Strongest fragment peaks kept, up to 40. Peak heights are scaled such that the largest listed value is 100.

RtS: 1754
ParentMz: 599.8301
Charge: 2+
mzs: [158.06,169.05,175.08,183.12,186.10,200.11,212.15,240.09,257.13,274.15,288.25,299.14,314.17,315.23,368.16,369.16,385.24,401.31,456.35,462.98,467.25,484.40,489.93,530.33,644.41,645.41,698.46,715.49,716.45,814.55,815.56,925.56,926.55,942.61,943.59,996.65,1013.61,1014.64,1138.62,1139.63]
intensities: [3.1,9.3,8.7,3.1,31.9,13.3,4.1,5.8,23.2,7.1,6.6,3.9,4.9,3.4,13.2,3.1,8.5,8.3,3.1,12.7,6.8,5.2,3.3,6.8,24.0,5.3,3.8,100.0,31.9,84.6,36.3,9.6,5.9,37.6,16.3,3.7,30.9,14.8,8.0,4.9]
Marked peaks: 175.08 is y1 +R; 288.25 is y2 +I; 401.31 is y3 +I; 530.33 is y4 +E; 644.41 is y5 +N; 715.49 is y6 +A; 814.55 is y7 +V; 942.61 is y8 +Q; 1013.61 is y9 +A; 186.10 is b2 +AN; 257.13 is b3 +A; 385.24 is b4 +Q; 484.40 is b5 +V; 698.46 is y6-NH3; 925.56 is y8-NH3; 462.98 is y8-H2O^2+; 169.05 is b2-NH3; 240.09 is b3-NH3; 368.16 is b4-NH3; 467.25 is b5-NH3; 456.35 is a5; 369.16 is b4-NH3 iso1; 645.41 is y5 iso1; 716.45 is y6 iso1; 815.56 is y7 iso1; 926.55 is y8-NH3 iso1; 943.59 is y8 iso1; 1014.64 is y9 iso1
Likeliest peptide: ANAQVANEIIR (almost certain, 99%)
Mods: none | Elemental formula: C50H87N17O17 | Precursor mass error: -0.8 ppm | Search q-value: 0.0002 | Order not shown by the fragments: A1-N2

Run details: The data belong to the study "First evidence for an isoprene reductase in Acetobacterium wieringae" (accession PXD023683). Sample conditions: organism: enrichment culture (Acetobacterium wieringae and Comamonas sp.); material: cells; medium: H2/bicarbonate minimal medium; treatment: isoprene; time: 10 days. Protease for the digest: trypsin. Tandem mass spectra were obtained on Orbitrap Fusion Lumos by means of HCD fragmentation. Expect fragment mass errors of up to 0.5 m/z.